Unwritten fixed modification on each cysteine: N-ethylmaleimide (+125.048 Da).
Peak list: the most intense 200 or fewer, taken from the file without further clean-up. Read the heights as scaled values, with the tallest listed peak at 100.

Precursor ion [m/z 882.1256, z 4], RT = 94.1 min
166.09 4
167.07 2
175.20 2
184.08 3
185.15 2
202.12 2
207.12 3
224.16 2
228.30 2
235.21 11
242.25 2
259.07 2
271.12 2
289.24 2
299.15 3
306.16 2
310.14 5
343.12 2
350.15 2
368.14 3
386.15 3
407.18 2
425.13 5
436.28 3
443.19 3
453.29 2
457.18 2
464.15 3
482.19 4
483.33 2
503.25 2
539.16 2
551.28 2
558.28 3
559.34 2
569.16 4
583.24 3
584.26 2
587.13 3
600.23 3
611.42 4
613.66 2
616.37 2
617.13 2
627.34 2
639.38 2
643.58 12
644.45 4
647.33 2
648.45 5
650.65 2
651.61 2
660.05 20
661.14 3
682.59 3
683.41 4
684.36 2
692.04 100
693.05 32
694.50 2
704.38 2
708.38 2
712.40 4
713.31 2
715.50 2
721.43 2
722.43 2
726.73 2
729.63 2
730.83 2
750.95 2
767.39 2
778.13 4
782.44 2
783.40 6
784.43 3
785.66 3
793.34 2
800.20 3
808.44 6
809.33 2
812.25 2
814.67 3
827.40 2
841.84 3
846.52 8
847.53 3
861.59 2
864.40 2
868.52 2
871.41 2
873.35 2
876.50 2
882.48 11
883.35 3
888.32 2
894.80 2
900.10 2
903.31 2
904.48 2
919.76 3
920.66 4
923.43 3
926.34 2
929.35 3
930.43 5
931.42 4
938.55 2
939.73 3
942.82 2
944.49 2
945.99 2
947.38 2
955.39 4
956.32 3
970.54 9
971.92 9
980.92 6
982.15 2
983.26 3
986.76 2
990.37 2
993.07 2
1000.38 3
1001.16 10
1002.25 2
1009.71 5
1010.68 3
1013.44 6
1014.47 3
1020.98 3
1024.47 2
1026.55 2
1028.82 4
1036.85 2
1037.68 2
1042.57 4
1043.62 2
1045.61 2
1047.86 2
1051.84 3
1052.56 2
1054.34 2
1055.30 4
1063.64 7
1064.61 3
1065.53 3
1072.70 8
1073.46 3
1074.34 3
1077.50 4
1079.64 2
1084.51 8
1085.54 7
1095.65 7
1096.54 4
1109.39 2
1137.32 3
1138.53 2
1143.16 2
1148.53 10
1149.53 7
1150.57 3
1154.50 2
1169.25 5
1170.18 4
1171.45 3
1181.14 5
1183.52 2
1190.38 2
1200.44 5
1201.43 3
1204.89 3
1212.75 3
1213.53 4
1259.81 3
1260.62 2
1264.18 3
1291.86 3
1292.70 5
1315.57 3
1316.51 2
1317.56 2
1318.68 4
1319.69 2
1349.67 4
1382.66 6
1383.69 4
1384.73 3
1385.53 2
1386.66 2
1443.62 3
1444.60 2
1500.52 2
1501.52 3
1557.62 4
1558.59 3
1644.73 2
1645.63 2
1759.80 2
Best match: GSGPSGGSGGGAN[Deamidated]GTSFSYTFHGDPHAM[Oxidation]FAEFFGGR
Conf.: likely, 80%
Other contenders: none
Observed mass: 3524.473 Da
Fragment ions: 202.12 b3, 299.15 b4, 386.15 b5, 436.28 y4, 443.19 b6, 583.24 y5, 587.13 b8, 643.58 y11++, 660.05 b17-H2O++, 692.04 y12++, 783.40 y7, 784.43 y7 M+1, 930.43 y8, 944.49 b13, 970.54 y17++, 1001.16 b14, 1002.25 b14 M+1, 1077.50 y9, 1084.51 b15-H2O, 1085.54 b15-H2O M+1, 1148.53 y10, 1149.53 y10 M+1, 1382.66 y12, 1383.69 y12 M+1

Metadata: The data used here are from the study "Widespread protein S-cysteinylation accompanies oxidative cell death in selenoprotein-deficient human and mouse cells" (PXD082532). The study covers Homo sapiens and Mus musculus. The protease used was trypsin. MS2 spectra: HCD, acquired on Orbitrap Fusion Lumos. Low-resolution MS/MS; allow 0.5 m/z on fragment masses.